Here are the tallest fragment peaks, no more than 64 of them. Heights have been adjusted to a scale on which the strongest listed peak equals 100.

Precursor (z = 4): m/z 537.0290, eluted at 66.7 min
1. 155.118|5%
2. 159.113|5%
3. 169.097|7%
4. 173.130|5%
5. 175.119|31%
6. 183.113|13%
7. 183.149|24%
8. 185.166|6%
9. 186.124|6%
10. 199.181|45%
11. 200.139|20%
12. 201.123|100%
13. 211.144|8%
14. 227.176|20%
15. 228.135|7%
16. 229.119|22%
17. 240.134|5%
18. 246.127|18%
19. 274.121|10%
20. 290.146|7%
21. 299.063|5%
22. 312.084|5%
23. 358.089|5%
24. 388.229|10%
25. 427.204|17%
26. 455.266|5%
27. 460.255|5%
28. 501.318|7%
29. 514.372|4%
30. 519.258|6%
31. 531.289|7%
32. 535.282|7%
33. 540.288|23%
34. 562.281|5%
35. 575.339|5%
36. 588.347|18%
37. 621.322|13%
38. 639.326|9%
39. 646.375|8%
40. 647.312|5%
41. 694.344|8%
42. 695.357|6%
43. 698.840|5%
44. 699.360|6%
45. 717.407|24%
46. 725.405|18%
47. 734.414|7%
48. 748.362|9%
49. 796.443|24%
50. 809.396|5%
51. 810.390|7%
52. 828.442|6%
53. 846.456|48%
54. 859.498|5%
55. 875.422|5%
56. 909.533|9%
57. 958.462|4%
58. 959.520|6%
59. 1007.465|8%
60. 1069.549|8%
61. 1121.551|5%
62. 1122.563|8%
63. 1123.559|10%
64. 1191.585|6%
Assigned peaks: y1 (175.12), y2 (290.15), y3 (427.20), y4 (540.29), b2 (229.12), b7 (875.42), b8-H2O (958.46), a2 (201.12)
ID: DLLFRDDTVC[+57.0215]LAK[+58.0055]LHDR
Estimated confidence: 0.35
Precursor neutral mass: 2144.087 Da

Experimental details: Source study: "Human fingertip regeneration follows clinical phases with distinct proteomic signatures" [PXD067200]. The sample was obtained from Homo sapiens. Conditions of this sample: material: wound fluid; clinical group: fingertip amputation wound; treatment: silicone finger cap. For digestion, trypsin was used. Instrument | Q Exactive HF.